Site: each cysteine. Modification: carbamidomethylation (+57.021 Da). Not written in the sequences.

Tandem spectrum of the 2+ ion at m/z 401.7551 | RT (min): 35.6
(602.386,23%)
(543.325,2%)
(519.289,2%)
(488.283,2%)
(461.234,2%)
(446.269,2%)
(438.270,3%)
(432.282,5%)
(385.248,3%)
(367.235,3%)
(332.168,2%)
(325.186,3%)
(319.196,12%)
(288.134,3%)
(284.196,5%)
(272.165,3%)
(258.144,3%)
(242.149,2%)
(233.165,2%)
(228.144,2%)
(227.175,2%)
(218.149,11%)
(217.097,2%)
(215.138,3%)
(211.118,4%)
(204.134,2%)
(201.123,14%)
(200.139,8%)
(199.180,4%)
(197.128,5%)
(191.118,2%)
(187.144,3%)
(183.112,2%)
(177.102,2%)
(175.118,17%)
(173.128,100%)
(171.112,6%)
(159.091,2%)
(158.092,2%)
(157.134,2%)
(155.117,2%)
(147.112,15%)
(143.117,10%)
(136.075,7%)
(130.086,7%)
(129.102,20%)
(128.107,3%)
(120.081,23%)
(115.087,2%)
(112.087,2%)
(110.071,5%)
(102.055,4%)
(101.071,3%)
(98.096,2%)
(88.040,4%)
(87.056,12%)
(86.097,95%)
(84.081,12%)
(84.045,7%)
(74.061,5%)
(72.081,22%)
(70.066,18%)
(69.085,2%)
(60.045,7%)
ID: SLGLLTAK (firm, 99%)
Calculated monoisotopic mass: 801.4960 Da; Error: -0.4 ppm; Explained intensity: 67%; Bond coverage: 6 of 7; From protein: Obg-like ATPase homolog (PTTT1_LOCUS25621, A0A8J9T6V9); Location: 149-156; Measured neutral mass: 801.496 Da
Assigned peaks:
a1 60.045
imm. T 74.061
imm. K-NH3 84.081
imm. L/I 86.097
y1-H2O 129.102
y1-NH3 130.086
internal-LG-CO 143.117
y1 147.112
internal-LG 171.112
a2 173.128
b2-H2O 183.112
internal-LT-CO 187.144
internal-LT-H2O 197.128
internal-LL-CO 199.180
y2-H2O 200.139
b2 201.123
internal-LT 215.138
y2 218.149
internal-LL 227.175
b3 258.144
internal-LGL 284.196
y3 319.196
y4 432.282
y6 602.386

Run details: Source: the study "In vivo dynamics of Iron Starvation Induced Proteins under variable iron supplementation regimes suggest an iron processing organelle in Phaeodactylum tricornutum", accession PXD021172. The sample comes from Phaeodactylum tricornutum. Experimental condition: material: cells. Proteolytic enzyme: trypsin. Source instrument: Q Exactive Plus.